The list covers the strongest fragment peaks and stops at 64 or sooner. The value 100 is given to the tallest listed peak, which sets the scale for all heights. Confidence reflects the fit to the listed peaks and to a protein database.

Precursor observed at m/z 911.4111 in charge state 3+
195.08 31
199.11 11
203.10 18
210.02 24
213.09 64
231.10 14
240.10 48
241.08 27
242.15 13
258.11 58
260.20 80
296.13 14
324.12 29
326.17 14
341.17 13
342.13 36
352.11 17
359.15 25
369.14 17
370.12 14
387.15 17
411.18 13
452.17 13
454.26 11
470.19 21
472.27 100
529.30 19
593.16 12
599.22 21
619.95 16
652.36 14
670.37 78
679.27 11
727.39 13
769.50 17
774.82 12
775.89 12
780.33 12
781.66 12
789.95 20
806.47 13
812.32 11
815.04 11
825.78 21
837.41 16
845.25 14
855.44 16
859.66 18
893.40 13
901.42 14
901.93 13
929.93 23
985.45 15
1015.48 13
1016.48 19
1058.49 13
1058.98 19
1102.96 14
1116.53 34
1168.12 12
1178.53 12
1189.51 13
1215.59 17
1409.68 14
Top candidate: ETEQEEQGQYTH[+57.0215]VTC[+57.0215]GQPTPDLK - probable
Theoretical neutral mass: 2731.2032 Da
Precursor error: +3.0 ppm
Intensity explained: 62%
Bonds covered: 13 of 22
Source protein: Potassium voltage-gated channel subfamily A member 6 (Kcna6, Q61923)
Residues: 468-490
Measured neutral mass: 2731.211 Da
Residues whose order the peaks leave open: E1-T2, E3-E5, E6-Q7, Y10-T11, G16-Q17, P18-T19, P20-D21, L22-K23
Annotation: 472.27 y4, 260.20 y2, 670.37 y6, 213.09 b2-H2O, 258.11 internal-EQ, 240.10 internal-EQ-H2O, 342.13 b3-H2O, 1116.53 y10, 359.15 internal-TEQ, 929.93 y16++, 599.22 b5-H2O, 470.19 b4-H2O, 1058.98 y18++ isotope, 203.10 a2, 1215.59 y11, 369.14 internal-EQE-H2O, 387.15 internal-EQE, 837.41 y14++, 855.44 y8, 985.45 y17-NH3++, 326.17 internal-PDL, 652.36 y6-H2O, 1409.68 y12, 901.42 y15++, 231.10 b2, 1015.48 y9, 1058.49 y18++, 411.18 internal-PTPD, 1178.53 y20-NH3++, 454.26 y4-H2O, 199.11 internal-PT

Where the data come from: The sample was prepared from Mus musculus. Recorded for this sample: extract: anti-Kv1.2 immunoprecipitate (CHAPS-solubilised). The protease here was trypsin. Mass spectrometer used: Q Exactive.